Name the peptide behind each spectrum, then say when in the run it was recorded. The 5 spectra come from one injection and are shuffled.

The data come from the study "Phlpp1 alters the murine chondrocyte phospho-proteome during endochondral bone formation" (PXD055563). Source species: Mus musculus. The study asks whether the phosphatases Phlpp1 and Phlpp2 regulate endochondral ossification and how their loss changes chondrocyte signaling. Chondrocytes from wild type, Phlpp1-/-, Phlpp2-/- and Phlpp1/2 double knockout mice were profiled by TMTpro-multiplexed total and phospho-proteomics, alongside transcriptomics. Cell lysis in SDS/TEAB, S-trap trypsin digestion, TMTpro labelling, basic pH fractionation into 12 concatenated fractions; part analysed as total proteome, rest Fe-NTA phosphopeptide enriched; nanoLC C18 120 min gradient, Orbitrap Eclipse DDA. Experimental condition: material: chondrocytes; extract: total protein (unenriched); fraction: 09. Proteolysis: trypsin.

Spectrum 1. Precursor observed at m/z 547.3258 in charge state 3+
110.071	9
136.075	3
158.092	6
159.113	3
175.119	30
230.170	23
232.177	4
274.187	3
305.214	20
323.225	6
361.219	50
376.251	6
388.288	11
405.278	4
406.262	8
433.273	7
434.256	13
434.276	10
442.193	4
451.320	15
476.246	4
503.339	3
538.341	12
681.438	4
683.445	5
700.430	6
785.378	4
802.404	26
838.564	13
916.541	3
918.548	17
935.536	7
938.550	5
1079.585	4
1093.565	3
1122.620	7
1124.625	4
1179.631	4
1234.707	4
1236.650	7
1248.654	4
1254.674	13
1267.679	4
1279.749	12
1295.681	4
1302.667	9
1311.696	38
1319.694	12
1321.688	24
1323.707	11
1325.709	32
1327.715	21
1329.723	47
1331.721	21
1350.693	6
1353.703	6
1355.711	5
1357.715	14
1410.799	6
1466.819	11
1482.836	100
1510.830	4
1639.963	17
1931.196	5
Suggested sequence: [TMTpro]-TK[TMTpro]PTQN[Deamidated]SVR (confidence 99%)
Peak labels: 361.22 y3, 175.12 y1, 802.40 y7, 305.21 tag ion, 1639.96 parent, 838.56 b2, 1279.75 b6, 406.26 b1, 158.09 y1-NH3, 1234.71 y8, 476.25 y4, 785.38 y7-NH3, 274.19 y2
Recorded at 35.5 min

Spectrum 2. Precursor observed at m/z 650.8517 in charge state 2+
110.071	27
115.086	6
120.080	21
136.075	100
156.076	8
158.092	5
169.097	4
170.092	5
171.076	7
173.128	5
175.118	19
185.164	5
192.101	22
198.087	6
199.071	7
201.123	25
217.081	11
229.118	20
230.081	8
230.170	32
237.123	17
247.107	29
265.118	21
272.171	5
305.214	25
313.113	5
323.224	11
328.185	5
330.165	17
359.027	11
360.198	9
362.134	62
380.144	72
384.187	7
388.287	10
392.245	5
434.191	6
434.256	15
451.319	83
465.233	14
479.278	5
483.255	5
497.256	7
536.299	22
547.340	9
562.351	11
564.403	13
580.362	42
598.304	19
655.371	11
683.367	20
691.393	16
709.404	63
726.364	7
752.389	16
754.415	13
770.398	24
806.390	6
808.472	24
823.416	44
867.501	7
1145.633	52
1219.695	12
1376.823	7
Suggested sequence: YTDLVEEK[TMTpro] (confidence 99%)
Peak labels: 136.08 imm(Y), 451.32 y1, 380.14 b3, 709.40 y3, 362.13 b3-H2O, 580.36 y2, 247.11 b2-H2O, 305.21 tag ion, 201.12 internal DL-CO, 808.47 y4, 265.12 b2, 229.12 internal DL, 237.12 a2, 330.17 internal TDL, 691.39 y3-H2O, 562.35 y2-H2O, 217.08 internal TD, 199.07 internal TD-H2O, 328.19 internal DLV
Recorded at 56.0 min

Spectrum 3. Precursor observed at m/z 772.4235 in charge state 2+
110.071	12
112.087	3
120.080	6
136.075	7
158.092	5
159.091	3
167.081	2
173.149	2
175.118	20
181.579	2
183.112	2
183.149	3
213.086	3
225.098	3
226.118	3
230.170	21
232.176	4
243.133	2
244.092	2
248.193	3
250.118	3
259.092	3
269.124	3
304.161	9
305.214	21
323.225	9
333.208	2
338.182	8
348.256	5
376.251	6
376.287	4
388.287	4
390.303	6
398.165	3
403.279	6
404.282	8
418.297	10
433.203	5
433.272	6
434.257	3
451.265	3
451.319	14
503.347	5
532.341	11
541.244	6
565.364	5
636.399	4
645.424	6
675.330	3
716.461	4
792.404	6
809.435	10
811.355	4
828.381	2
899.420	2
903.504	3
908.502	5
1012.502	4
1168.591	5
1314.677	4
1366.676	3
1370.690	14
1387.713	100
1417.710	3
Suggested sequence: [TMTpro]-AGVLAH[Oxidation]LEEER (confidence 90%)
Peak labels: 305.21 tag ion, 175.12 y1, 110.07 imm(H), 532.34 b3, 304.16 y2, 338.18 internal LAH[Oxidation], 645.42 b4, 376.25 b1, 433.27 b2, 158.09 y1-NH3, 348.26 a1, 433.20 y3, 1168.59 y10, 811.36 y6-NH3, 1012.50 y8, 716.46 b5, 675.33 y5, 451.27 internal LAH[Oxidation]L, 112.09 imm(R-NH3), 899.42 y7, 828.38 y6
Recorded at 88.5 min

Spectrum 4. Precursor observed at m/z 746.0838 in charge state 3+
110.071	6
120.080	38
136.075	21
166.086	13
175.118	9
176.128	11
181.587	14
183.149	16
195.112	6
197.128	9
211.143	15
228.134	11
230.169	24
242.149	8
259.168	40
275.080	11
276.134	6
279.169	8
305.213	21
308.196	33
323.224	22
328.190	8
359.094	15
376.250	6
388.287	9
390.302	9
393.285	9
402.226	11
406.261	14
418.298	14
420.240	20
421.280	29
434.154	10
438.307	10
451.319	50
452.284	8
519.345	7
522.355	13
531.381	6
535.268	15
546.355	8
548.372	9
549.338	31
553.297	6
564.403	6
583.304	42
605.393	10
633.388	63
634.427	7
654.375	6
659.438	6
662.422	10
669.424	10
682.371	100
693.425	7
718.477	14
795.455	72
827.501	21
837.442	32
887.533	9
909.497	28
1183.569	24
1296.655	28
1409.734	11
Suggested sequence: [TMTpro]-DYVLNC[Carbamidomethyl]NILPPLLQLF (confidence 99%)
Peak labels: 682.37 b3, 795.46 b4, 583.30 b2, 120.08 imm(F), 308.20 internal LPP, 549.34 internal PPLLQ, 421.28 internal ILPP, 909.50 b5, 1296.66 b8, 1183.57 b7, 305.21 tag ion, 136.08 imm(Y), 827.50 y7, 420.24 b1, 183.15 internal LP-CO, 211.14 internal LP, 166.09 y1, 1409.73 b9, 228.13 internal LN, 275.08 internal NC[Carbamidomethyl], 662.42 internal PPLLQL, 279.17 y2, 452.28 internal PLLQ, 242.15 internal LQ, 654.38 a3, 195.11 internal PP
Recorded at 134.7 min

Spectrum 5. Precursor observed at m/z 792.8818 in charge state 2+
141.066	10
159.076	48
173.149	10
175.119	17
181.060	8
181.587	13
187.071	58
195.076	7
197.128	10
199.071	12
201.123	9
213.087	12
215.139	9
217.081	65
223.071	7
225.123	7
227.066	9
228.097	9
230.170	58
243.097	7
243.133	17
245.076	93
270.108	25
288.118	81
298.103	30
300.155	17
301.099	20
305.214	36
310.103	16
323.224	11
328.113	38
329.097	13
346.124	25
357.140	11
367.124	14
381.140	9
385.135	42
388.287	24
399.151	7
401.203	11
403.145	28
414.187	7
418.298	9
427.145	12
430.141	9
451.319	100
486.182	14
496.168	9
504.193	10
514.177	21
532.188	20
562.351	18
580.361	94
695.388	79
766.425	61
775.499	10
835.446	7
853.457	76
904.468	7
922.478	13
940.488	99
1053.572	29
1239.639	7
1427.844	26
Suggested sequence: DETGELSSADEK[TMTpro] (confidence 99%)
Peak labels: 451.32 y1, 940.49 y6, 580.36 y2, 245.08 b2, 288.12 internal ETG, 695.39 y3, 853.46 y5, 217.08 a2, 766.43 y4, 187.07 internal GE, 159.08 internal TG, 385.14 b4-H2O, 328.11 b3-H2O, 305.21 tag ion, 1053.57 y7, 403.15 b4, 270.11 internal ETG-H2O, 346.12 b3, 514.18 b5-H2O, 532.19 b5, 562.35 y2-H2O, 243.13 internal EL, 300.16 internal GEL, 922.48 y6-H2O, 401.20 internal TGEL, 504.19 a5, 141.07 internal TG-H2O, 201.12 internal LS, 227.07 b2-H2O, 215.14 internal EL-CO, 1239.64 y9, 225.12 internal EL-H2O, 835.45 y5-H2O
Recorded at 44.8 min